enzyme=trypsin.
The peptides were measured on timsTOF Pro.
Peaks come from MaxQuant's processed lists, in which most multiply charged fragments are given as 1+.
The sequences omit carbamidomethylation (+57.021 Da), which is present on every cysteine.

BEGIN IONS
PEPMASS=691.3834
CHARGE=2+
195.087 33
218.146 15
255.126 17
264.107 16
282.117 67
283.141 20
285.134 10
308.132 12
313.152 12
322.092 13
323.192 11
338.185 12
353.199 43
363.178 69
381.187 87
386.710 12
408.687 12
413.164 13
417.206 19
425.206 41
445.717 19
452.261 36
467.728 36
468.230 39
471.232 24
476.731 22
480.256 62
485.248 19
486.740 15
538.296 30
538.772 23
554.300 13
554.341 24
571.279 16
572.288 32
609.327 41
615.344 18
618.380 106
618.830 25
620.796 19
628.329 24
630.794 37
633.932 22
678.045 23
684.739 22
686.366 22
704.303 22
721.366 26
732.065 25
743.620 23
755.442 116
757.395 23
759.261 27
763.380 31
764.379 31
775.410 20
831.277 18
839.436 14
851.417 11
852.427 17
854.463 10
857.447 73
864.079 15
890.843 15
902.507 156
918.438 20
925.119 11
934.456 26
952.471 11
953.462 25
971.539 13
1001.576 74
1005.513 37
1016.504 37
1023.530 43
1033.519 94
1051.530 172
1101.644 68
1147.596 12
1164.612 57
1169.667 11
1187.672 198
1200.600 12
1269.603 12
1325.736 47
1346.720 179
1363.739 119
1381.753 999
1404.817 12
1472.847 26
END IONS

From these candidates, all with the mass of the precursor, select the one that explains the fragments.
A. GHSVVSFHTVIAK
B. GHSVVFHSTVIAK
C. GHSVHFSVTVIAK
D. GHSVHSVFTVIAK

Choice B, GHSVVFHSTVIAK. Ion matches (b and y): 13 for A, 16 for B, 11 for C and 11 for D.

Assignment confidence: 99%
Interpreted peaks: 195.087 (b2), 218.146 (y2), 264.107 (b3-H2O), 282.117 (b3), 363.178 (b4-H2O), 381.187 (b4), 417.206 (b8-H2O²⁺), 452.261 (a5), 467.728 (b9-H2O²⁺), 468.230 (b9-H2O²⁺ iso1), 471.232 (internal VFHS), 476.731 (b9²⁺), 480.256 (b5), 609.327 (b12-H2O²⁺), 618.380 (y6), 755.442 (y7), 764.379 (b7), 851.417 (b8), 902.507 (y8), 934.456 (b9-H2O), 952.471 (b9), 1001.576 (y9), 1023.530 (a10), 1033.519 (b10-H2O), 1051.530 (b10), 1164.612 (b11), 1169.667 (y11-H2O), 1187.672 (y11), 1381.753 (p)